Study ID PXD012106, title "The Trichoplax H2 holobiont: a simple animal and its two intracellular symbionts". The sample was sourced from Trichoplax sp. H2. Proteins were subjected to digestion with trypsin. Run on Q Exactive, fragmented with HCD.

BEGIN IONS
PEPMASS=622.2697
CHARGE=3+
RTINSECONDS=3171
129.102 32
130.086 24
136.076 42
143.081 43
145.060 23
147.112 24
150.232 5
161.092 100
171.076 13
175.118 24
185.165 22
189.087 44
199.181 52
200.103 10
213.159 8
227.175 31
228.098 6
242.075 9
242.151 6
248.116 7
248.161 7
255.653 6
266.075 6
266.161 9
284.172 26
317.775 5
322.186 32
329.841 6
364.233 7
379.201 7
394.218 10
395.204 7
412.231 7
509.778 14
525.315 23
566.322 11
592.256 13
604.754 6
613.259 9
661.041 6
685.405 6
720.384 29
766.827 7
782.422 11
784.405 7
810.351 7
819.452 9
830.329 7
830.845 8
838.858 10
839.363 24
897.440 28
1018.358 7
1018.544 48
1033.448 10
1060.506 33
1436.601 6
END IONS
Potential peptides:
- TSGSDDNQYDEQLQHK (prob. 99%)
Mods: none | Calculated monoisotopic mass: 1863.7871 Da | Precursor mass error: +0.1 ppm | Intensity explained: 49% | Cleavages seen: 10 of 15 | Protein match: TNFR-Cys domain-containing protein (TRIADDRAFT_51343, B3RIJ8) | Observed mass: 1863.787 Da | Order taken from the database: T1-S2, D5-Q8, E11-Q12
Fragment ions: 147.112: y1+; 284.172: y2+; 412.231: y3+; 525.315: y4+; 782.422: y6+; 897.440: y7+; 1060.506: y8+; 766.827: y12++; 810.351: y13++; 838.858: y14++; 189.087: b2+; 129.102: y1-H2O+; 130.086: y1-NH3+; 266.161: y2-H2O+; 394.218: y3-H2O+; 395.204: y3-NH3+; 171.076: b2-H2O+; 228.098: b3-H2O+; 161.092: a2+; 145.060: int(SG); 242.151: int(QL); 136.076: imm. Y